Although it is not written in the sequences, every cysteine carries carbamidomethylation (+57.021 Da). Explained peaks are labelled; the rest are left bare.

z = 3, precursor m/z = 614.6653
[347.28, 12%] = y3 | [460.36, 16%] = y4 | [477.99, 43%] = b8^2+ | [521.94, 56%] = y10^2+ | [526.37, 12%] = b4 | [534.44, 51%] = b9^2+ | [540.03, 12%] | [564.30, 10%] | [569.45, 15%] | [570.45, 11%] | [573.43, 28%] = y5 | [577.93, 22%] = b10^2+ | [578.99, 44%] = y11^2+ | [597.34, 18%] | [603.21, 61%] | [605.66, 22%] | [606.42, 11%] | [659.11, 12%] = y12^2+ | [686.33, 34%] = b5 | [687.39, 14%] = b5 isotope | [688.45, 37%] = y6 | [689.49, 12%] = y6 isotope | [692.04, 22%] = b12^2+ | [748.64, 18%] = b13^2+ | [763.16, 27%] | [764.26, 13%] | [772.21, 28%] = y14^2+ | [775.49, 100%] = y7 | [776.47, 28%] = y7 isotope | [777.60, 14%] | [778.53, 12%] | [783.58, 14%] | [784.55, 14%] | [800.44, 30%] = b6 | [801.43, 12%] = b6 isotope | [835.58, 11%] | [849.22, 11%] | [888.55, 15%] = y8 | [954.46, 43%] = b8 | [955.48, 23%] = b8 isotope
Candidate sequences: {"WLLLCNPGLSDIIAEK": "99%"}
Mass error: -0.9 ppm; Bonds covered: 10 of 15; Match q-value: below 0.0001; Neutral mass: 1840.974 Da; Order not shown by the fragments: W1-L2, P7-G8, A14-K16

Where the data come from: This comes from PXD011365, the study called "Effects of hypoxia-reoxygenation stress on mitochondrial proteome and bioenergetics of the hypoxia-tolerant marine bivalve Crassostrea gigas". Species: Magallana gigas. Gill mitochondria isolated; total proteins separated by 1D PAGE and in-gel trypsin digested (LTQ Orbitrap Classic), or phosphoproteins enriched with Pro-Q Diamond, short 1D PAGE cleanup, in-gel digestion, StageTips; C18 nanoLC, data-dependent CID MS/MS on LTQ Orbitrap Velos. Sample conditions: material: gill mitochondria; extract: phosphoprotein-enriched mitochondrial proteins. The peptides come from proteins digested with trypsin. MS2 resolution: low (0.5 m/z tolerance).